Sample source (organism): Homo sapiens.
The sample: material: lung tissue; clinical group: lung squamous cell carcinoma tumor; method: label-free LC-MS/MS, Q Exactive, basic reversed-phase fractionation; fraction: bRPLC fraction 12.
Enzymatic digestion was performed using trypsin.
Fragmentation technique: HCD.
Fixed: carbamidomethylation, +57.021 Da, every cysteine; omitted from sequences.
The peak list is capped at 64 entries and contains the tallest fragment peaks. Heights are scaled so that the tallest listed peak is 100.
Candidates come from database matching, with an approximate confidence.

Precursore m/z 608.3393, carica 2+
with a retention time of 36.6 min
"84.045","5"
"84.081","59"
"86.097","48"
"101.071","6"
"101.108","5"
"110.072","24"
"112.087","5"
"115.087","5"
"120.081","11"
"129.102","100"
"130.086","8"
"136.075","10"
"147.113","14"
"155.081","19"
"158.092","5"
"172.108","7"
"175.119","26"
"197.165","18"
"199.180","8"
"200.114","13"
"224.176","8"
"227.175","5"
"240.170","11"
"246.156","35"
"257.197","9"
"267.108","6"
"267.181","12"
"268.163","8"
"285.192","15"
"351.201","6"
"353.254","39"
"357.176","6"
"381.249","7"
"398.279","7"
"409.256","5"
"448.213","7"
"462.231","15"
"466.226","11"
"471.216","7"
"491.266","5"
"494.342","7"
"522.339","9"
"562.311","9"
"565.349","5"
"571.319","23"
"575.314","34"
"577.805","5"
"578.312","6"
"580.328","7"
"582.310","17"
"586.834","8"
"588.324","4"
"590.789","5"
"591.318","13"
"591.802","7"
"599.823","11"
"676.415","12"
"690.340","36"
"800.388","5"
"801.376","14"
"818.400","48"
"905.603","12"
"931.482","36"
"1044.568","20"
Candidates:
* (+43.01)-KLLQDISEAR (0.99)
Mods: carbamylation on the N-terminus
Chemical formula: C51H90N16O18
Calculated mass: 1214.6619 Da
Error: +1.8 ppm
Intensity explained: 51%
Species: Homo sapiens
Observed mass: 1214.664 Da
Order not fixed by the main ion series: S7-E8
Ion assignments:
  175.119 y1
  246.156 y2
  462.231 y4
  575.314 y5
  690.340 y6
  818.400 y7
  931.482 y8
  1044.568 y9
  172.108 b1
  285.192 b2
  398.279 b3
  158.092 y1-NH3
  800.388 y7-H2O
  801.376 y7-NH3
  267.181 b2-H2O
  268.163 b2-NH3
  381.249 b3-NH3
  257.197 a2
  599.823 p-NH3 2+
  199.180 int. LL-CO
  227.175 int. LL
  357.176 int. LQD
  84.045 imm(E-H2O)
  84.081 imm(K-NH3)
  86.097 imm(L/I)
  101.071 imm(Q)
  101.108 imm(K)
  112.087 imm(R-NH3)